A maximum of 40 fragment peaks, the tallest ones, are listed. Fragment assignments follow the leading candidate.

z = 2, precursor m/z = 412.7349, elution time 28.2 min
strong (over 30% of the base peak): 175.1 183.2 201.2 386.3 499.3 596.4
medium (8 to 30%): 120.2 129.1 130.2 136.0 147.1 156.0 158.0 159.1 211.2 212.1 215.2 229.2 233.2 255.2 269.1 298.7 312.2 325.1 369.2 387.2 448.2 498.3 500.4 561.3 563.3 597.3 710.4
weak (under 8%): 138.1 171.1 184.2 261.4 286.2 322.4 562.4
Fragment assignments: 175.1 is y1 | 386.3 is y4 | 499.3 is y5 | 596.4 is y6 | 298.7 is y6 2+ | 229.2 is b2 | 158.0 is y1-NH3 | 255.2 is y2-NH3 | 312.2 is y3-NH3 | 369.2 is y4-NH3 | 211.2 is b2-H2O | 201.2 is a2 | 387.2 is y4 isotope | 500.4 is y5 isotope | 597.3 is y6 isotope
Leading candidate: EVPLGGPR
Posterior probability: 0.99
Calculated monoisotopic mass: 823.4552 Da
Share of listed intensity explained: 56%
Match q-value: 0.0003
From protein: Pirin domain protein (MSMEG_0049, A0QNH9)
Taxon: Mycolicibacterium smegmatis
Precursor neutral mass: 823.455 Da
Order taken from the database: E1-V2, G5-P7

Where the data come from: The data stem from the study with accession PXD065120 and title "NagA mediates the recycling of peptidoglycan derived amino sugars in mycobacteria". Sampled organism(s): Mycolicibacterium smegmatis. The protease here was trypsin. Source instrument: Orbitrap Fusion. MS2 resolution: low (0.5 m/z tolerance).